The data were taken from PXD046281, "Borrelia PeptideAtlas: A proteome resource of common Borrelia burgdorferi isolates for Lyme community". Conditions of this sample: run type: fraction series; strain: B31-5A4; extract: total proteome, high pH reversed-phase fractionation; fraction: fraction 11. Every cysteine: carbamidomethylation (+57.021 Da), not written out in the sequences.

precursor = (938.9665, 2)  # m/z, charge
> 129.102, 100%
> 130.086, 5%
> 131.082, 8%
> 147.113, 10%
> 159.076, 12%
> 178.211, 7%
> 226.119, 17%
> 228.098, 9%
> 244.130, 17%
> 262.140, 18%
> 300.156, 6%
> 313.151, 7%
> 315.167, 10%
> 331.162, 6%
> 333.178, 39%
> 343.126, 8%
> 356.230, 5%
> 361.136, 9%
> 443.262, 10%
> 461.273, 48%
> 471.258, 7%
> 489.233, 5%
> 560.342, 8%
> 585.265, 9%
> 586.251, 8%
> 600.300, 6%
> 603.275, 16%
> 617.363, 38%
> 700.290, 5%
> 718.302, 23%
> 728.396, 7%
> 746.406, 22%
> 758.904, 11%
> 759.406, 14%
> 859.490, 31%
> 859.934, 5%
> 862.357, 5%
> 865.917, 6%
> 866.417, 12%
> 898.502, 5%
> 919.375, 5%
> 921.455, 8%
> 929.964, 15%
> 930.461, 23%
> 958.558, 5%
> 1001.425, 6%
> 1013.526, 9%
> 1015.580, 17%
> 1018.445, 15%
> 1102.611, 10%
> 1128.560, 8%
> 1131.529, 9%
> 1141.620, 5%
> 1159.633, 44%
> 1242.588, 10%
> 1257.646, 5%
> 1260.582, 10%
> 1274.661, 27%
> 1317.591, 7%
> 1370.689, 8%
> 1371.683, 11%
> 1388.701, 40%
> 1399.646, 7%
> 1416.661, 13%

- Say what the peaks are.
  129.102 → y1-H2O
130.086 → y1-NH3
131.082 → a2
147.113 → y1
159.076 → b2
228.098 → b3-H2O
244.130 → y2-H2O
262.140 → y2
300.156 → LEG internal
313.151 → SDK-H2O internal
315.167 → y3-H2O
331.162 → SDK internal
333.178 → y3
343.126 → b4-H2O
356.230 → GVKA internal
361.136 → b4
443.262 → y4-H2O
461.273 → y4
489.233 → b5
560.342 → y5
585.265 → b6-H2O
586.251 → b6-NH3
603.275 → b6
617.363 → y6
700.290 → b7-H2O
718.302 → b7
728.396 → y7-H2O
746.406 → y7
758.904 → y15++
759.406 → y15++ isotope
859.490 → y8
859.934 → y17++
862.357 → b9
865.917 → b18++
866.417 → b18++ isotope
919.375 → b10
929.964 → precursor-H2O++
930.461 → precursor-NH3++
958.558 → y9
1001.425 → b11-NH3
1015.580 → y10
1018.445 → b11
1102.611 → y11
1131.529 → b12
1141.620 → y12-H2O
1159.633 → y12
1260.582 → b13
1274.661 → y13
1317.591 → b14
1370.689 → y14-H2O
1371.683 → y14-NH3
1388.701 → y14
1399.646 → b15-NH3
1416.661 → b15

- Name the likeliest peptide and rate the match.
  - GTSDKNN[Deamidated]GSGVLEGVKADK | 0.99